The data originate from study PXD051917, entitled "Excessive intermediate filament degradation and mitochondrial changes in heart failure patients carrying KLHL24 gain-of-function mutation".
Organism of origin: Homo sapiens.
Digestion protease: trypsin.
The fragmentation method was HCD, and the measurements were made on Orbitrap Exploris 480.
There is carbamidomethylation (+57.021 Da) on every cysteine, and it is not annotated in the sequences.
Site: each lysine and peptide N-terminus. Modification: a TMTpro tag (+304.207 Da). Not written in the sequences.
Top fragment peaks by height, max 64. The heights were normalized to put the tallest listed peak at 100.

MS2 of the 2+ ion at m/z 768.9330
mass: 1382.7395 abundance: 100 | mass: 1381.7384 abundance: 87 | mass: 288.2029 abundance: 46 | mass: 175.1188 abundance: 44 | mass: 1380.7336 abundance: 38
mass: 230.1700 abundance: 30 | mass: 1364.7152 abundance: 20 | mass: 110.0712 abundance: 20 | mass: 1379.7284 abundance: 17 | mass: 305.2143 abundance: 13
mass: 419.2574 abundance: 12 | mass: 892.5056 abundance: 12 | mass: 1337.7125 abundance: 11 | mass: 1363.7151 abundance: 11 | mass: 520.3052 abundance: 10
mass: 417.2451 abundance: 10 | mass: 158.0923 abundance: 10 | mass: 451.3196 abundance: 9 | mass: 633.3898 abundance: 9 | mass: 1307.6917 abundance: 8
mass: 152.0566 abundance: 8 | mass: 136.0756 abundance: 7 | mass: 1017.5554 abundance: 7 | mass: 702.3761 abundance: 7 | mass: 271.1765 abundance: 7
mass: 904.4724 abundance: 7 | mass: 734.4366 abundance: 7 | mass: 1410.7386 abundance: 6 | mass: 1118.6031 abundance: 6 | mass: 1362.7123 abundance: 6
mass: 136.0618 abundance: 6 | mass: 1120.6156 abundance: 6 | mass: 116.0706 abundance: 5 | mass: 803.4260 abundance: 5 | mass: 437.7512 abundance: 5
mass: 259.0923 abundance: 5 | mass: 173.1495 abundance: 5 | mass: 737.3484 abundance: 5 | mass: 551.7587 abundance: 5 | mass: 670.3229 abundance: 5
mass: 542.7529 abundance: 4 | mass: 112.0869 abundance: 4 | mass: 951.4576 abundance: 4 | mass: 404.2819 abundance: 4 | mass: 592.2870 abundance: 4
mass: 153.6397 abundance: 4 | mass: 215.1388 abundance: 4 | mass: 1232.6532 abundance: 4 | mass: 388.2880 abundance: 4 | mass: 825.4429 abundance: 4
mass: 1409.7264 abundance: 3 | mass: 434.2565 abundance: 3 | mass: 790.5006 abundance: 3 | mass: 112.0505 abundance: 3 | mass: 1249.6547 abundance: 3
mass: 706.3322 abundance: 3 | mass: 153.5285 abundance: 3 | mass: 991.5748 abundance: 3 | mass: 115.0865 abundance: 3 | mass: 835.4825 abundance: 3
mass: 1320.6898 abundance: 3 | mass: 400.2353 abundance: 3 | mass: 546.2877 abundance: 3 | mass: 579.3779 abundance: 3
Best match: NTLTTGVEEIR
P(correct): 0.99
Other possibilities: nothing close
Modifications: only the fixed ones
Calculated monoisotopic mass: 1535.8480 Da
Mass error: +2.3 ppm
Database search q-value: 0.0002
Protein: Intermembrane lipid transfer protein VPS13C (VPS13C, Q709C8)
Residues: 1408-1418
Taxon: Homo sapiens
Precursor neutral mass: 1535.851 Da
Residues whose order the peaks leave open: none
Fragment assignments:
112.0869  immonium R-17
158.0923  y1-17
175.1188  y1
271.1765  y2-17
288.2029  y2
305.2143  tag ion
417.2451  y3
419.2574  b1
520.3052  b2
546.2877  y4
633.3898  b3
702.3761  y6
734.4366  b4
803.4260  y7
835.4825  b5
892.5056  b6
904.4724  y8
991.5748  b7
1017.5554  y9
1118.6031  y10
1120.6156  b8
1249.6547  b9